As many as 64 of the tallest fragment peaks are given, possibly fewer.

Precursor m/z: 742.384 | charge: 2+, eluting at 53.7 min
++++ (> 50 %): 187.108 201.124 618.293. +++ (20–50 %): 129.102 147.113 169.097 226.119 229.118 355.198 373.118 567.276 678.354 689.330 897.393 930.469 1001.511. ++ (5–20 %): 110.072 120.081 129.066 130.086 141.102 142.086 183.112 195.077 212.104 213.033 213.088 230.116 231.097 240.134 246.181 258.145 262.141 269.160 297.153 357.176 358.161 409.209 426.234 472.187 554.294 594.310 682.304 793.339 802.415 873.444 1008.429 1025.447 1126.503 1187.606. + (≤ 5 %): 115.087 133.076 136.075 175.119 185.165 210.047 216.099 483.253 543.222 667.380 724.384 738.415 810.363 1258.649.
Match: GAPAK(+58.01)AGAIAPC(+57.02)DVK
Confidence in the match: moderate
Interpreted peaks: y5 at 618.293, PAK(+58.01) internal at 355.198, y10 at 1001.511, y9 at 930.469, y13++ at 678.354, y6 at 689.330, y1-H2O at 129.102, y1 at 147.113, b3 at 226.119, PC(+57.02)D internal at 373.118, y2 at 246.181, b6 at 554.294, y11++ at 594.310, y1-NH3 at 130.086, y7 at 802.415, y11 at 1187.606, APAK(+58.01) internal at 426.234, PC(+57.02)DV internal at 472.187, y8 at 873.444, b4 at 297.153, a4 at 269.160, b2 at 129.066, APA internal at 240.134, b5 at 483.253, y12 at 1258.649

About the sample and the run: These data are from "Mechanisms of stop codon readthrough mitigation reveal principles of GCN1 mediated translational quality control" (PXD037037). Organisms in this study: Caenorhabditis elegans and Homo sapiens. Digestion was done with trypsin. These are HCD spectra acquired on Q Exactive HF.